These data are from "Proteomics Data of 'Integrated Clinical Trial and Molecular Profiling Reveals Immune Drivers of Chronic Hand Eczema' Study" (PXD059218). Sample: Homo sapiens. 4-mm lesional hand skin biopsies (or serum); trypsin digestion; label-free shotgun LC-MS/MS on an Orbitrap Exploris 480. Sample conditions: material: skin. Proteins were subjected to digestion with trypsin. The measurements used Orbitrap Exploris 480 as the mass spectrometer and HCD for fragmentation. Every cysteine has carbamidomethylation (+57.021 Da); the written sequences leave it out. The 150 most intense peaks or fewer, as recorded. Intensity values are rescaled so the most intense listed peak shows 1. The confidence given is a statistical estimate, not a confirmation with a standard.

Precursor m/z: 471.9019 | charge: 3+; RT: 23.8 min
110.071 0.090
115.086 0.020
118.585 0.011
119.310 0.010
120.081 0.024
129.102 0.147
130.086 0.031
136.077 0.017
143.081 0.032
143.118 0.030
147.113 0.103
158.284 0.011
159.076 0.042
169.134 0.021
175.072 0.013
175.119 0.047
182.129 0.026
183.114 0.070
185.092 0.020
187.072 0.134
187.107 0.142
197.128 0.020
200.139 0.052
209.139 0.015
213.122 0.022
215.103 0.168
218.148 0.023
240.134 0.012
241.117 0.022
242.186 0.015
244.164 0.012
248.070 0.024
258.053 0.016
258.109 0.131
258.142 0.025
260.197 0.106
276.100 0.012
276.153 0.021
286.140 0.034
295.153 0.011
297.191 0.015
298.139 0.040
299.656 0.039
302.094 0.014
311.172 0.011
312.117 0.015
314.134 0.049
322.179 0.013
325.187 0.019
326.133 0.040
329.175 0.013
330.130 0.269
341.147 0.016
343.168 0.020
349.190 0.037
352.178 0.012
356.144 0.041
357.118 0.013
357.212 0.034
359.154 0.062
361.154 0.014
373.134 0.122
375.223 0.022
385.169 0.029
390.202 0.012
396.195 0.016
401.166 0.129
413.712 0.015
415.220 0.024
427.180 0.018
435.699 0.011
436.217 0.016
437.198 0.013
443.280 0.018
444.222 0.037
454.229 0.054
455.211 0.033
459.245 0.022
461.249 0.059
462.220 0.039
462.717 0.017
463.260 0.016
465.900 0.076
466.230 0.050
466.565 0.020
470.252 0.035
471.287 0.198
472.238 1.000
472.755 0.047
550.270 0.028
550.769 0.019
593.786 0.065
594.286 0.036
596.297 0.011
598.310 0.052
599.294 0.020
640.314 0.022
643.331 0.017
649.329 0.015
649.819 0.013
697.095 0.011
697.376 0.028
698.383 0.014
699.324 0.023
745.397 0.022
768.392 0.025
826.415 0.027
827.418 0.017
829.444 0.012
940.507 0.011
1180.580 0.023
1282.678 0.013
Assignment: QVSCLEVHAQSR (0.99)
Modifications: only the fixed ones | Chemical formula: C57H96N20O20S | Calculated monoisotopic mass: 1412.6830 Da | Precursor error: +0.6 ppm | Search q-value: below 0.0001 | Stretches of unproven order: Q1-V2, A9-S11
Annotated peaks: Imm-H (110.071), y1 (175.119), a2 (200.139), b3-NH3 (298.139), y5^2+ (299.656), y6^2+ (349.190), internal SCL (361.154), y10^3+ (396.195), y7^2+ (413.712), y4-NH3 (444.222), y4 (461.249), precursor-H2O^3+ (465.900), precursor-H2O^3+ isotope (466.230), precursor-H2O^3+ 2nd isotope (466.565), y8^2+ (470.252), y9^2+ (550.270), y9^2+ isotope (550.769), y10^2+ (593.786), y10^2+ isotope (594.286), y5 (598.310), y6 (697.376), y6 isotope (698.383), b6-H2O (699.324), y7 (826.415), y7 isotope (827.418)